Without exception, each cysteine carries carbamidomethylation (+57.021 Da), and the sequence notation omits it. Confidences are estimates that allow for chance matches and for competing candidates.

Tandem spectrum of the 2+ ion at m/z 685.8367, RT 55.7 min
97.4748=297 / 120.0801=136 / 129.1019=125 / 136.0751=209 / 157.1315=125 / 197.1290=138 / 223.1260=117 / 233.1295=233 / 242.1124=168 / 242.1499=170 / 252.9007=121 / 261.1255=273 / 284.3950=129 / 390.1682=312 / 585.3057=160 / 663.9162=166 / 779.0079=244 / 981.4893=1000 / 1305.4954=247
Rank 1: M(+15.99)LEPLGEGAYFK 0.90
Modifications: oxidation on M1
Chemical formula: C63H95N13O19S
Calculated monoisotopic mass: 1369.6588 Da
Intensity explained: 59%
Backbone bonds with an ion: 3 of 11
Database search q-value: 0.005
From protein: Chromosome undetermined scaffold_1, whole genome shotgun sequence (GSPATT00000358001, Q6BG54)
Protein positions: 543-554
Protein's organism: Paramecium tetraurelia
Precursor neutral mass: 1369.659 Da
Residues whose order the peaks leave open: M1-L2, P4-E7, G8-K12
Annotation: 981.49 = y9; 390.17 = b3; 261.13 = b2; 233.13 = a2; 136.08 = Y immonium; 585.31 = y5; 197.13 = b2-CH4SO; 120.08 = F immonium; 129.10 = y1-H2O

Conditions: Biological source: Paramecium tetraurelia. Cleaved with trypsin. Recorded on timsTOF Pro 2.